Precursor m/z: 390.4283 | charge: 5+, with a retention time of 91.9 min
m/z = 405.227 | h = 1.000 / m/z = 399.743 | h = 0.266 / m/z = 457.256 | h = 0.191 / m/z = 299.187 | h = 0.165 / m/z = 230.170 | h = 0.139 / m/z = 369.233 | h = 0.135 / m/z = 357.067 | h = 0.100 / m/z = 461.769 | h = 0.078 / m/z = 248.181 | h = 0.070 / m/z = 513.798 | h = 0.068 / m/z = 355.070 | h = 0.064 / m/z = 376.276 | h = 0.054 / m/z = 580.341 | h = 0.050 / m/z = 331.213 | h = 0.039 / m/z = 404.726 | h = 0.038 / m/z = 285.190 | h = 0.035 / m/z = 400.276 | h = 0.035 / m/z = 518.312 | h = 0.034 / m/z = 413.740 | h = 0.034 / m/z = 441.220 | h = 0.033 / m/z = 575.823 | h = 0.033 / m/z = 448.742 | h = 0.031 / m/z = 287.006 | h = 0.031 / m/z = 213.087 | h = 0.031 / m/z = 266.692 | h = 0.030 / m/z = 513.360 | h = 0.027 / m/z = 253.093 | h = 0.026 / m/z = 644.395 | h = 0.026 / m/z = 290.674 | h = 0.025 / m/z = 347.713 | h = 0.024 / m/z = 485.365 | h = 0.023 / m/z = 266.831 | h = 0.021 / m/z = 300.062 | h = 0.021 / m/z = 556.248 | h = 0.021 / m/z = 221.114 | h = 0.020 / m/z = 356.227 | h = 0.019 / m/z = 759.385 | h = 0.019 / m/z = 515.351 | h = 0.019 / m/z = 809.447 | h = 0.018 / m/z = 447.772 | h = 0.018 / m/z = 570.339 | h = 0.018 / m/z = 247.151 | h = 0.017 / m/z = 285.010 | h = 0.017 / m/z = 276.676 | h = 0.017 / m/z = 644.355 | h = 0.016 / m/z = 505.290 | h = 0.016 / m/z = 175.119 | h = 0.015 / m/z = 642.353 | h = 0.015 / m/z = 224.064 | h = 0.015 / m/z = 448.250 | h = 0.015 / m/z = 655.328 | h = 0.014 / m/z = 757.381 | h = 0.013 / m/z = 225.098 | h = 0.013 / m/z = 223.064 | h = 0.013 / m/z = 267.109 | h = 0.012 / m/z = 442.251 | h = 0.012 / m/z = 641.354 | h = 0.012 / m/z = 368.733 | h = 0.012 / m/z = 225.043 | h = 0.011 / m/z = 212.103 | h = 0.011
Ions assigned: 405.227 = b(5)++, 399.743 = y(4)++, 457.256 = y(5)++, 299.187 = b(3)++, 230.170 = tag ion, 461.769 = b(6)++, 513.798 = y(6)++, 376.276 = y(1), 580.341 = b(3)-NH3, 331.213 = y(3)++, 518.312 = b(7)++, 575.823 = b(8)++, 448.742 = y(5)-NH3++, 213.087 = PD internal, 266.692 = y(2)++, 253.093 = DH internal, 644.395 = y(3)-NH3, 290.674 = b(3)-NH3++, 347.713 = b(4)++, 266.831 = y(4)+++, 515.351 = y(2)-NH3, 809.447 = b(5), 570.339 = y(7)++, 644.355 = b(9)++, 505.290 = y(6)-NH3++, 448.250 = y(5)-H2O++, 225.098 = DH-CO internal, 267.109 = HE internal, 212.103 = PN internal
Potential peptides:
1. [+229.1629]-RPNPDILDHERK[+229.1629]: very strong, 99%
Formula: C79[13C]8H144N24[15N]2O24
Monoisotopic mass: 1947.1056 Da
Backbone bonds with an ion: 9 of 11
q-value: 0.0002
Observed mass: 1947.105 Da

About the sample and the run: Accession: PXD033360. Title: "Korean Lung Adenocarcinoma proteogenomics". The sample was taken from Homo sapiens. enzyme=trypsin. Which instrument and fragmentation? Q Exactive and HCD.